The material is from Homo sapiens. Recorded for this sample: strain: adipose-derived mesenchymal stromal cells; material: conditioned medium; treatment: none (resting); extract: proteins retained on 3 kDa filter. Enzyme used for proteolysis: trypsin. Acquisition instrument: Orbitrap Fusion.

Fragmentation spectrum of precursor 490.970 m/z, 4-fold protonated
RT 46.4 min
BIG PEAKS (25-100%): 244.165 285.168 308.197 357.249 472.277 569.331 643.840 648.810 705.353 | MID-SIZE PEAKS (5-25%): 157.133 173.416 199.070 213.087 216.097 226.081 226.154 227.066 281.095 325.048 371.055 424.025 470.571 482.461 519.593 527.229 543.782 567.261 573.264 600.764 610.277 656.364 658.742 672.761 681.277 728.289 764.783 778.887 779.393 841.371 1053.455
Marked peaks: 244.165 -> y2+ +PK, 357.249 -> y3+ +L, 472.277 -> y4+ +D, 569.331 -> y5+ +P, 285.168 -> y5++, 656.364 -> y6+ +S, 648.810 -> y11++, 705.353 -> y12++ +L, 470.571 -> y12+++, 778.887 -> y13++ +F, 519.593 -> y13+++, 573.264 -> y14+++ +C(cm), 226.154 -> y2-H2O+, 226.081 -> b2-H2O+, 227.066 -> b2-NH3+, 216.097 -> a2+, 213.087 -> internal PD, 779.393 -> y13++ isotope
Leading candidate: NEC(cm)FLSHK(cm)DDSPDLPK (prob. 0.65)